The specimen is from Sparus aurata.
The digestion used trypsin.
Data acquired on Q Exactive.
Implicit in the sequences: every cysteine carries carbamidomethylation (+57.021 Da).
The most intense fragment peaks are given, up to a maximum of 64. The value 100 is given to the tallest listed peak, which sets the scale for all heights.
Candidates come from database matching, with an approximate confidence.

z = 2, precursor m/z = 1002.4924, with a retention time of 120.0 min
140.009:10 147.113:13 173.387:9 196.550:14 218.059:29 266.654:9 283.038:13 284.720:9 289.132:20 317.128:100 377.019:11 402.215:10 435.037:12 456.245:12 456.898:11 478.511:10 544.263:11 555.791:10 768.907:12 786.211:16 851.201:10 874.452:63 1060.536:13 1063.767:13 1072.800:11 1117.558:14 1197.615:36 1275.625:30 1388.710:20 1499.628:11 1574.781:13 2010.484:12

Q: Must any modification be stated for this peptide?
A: No, nothing to report.

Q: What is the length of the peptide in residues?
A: Residues: 19.

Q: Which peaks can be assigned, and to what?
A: 147.113 y1, 874.452 y8, 1060.536 y9, 1117.558 y10, 1275.625 y12, 1388.710 y13, 1574.781 y15, 218.059 b2, 317.128 b3, 289.132 a3

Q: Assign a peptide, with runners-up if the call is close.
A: CGVIGEIGTGWPITESEAK 99%

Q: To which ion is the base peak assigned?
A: The annotation at m/z 317.128 is b3, which stands for the first 3 residues (CGV), charge 1+.

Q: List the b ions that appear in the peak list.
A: b2 and b3.